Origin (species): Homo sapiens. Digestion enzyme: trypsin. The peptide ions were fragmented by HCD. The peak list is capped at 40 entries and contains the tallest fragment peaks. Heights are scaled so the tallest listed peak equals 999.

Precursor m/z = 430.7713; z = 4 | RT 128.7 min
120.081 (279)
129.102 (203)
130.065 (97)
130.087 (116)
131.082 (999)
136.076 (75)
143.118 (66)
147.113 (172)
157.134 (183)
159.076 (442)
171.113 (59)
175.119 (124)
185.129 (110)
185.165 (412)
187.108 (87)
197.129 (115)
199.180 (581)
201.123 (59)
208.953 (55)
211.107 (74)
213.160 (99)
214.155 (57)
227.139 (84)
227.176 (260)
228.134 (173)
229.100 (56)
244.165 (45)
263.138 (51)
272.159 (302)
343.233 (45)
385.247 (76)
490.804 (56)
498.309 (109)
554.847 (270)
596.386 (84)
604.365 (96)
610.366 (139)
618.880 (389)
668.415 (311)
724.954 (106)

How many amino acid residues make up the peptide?
16 amino acid residues.

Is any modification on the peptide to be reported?
No, none.

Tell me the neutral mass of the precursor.
Mass (neutral) 1719.056 Da, computed as (m/z − 1.00728) × 4.

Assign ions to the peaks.
y1-H2O: 129.10
y1-NH3: 130.09
a2: 131.08
y1: 147.11
int AL-CO: 157.13
b2: 159.08
int AL: 185.13
int LV-CO: 185.17
int PV: 197.13
int LL-CO: 199.18
int LV: 213.16
int LL: 227.18
int VQ: 228.13
a3: 244.17
b3: 272.16
y3: 343.23
b4: 385.25
y9++: 498.31
y10++: 554.85
y5: 596.39
y11-NH3++: 610.37
y11++: 618.88
y12++: 668.42
y13++: 724.95

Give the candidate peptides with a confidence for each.
  SALLVQLATARPRPVK: 99%

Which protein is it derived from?
tRNA-splicing endonuclease subunit Sen34 (TSEN34, Q9BSV6), residues 181 to 196.

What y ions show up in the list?
y1, y3, y5, y9, y10, y11, y12 and y13.